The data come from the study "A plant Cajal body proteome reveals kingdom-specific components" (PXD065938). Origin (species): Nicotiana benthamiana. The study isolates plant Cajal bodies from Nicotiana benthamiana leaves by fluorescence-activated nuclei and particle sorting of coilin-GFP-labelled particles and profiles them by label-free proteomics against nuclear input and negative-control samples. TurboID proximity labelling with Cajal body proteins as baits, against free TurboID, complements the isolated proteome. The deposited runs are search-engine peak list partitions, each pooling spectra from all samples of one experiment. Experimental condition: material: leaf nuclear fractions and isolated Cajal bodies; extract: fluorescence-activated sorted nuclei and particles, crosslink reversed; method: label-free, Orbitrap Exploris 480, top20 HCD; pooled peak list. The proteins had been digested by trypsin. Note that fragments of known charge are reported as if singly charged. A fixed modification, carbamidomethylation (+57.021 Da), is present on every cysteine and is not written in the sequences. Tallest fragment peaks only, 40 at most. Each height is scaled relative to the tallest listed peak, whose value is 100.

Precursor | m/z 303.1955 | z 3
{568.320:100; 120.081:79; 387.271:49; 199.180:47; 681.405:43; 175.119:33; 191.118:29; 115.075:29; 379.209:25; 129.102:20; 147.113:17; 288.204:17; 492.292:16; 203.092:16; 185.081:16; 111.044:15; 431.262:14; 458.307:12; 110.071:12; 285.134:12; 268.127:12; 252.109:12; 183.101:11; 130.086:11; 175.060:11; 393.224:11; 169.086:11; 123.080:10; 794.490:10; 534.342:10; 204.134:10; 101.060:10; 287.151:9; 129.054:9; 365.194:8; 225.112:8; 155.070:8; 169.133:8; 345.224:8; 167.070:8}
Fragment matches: 147.113 = y1 +K | 204.134 = y2 +G | 431.262 = y4 +NL | 568.320 = y5 +H | 681.405 = y6 +I | 794.490 = y7 +I | 129.102 = y1-H2O | 130.086 = y1-NH3 | 199.180 = a2 | 365.194 = internal IHN | 110.071 = Imm-H
Best match: LIIHNLGK, probability 0.99
Measured neutral mass: 906.565 Da